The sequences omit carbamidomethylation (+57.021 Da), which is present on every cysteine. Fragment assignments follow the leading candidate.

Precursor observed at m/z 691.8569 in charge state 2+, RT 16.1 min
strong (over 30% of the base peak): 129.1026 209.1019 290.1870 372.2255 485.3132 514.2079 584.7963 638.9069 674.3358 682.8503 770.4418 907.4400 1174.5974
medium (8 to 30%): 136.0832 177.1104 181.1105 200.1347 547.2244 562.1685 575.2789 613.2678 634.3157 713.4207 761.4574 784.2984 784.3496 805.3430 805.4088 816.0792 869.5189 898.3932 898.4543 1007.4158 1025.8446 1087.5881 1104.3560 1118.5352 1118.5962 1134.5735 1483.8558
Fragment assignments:
y1-H2O: 129.1026
a2: 181.1105
b2: 209.1019
y3: 372.2255
y4: 485.3132
b5: 514.2079
b6: 613.2678
precursor-H2O 2+: 682.8503
y6: 713.4207
y7: 770.4418
y8: 869.5189
b9: 898.3932
y10: 1087.5881
y11: 1174.5974
Candidate: AHSSMVGLDLPQK (prob. 99%)
Modifications: none
Calculated monoisotopic mass: 1381.7024 Da
Precursor mass error: -2.3 ppm
Explained intensity: 51%

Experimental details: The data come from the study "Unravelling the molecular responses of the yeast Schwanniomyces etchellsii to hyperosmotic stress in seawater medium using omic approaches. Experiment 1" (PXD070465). Sample conditions: organism: Schwanniomyces etchellsii; strain: CECT 11406; material: yeast cells. The protease used was trypsin. Data acquired on TripleTOF 6600+.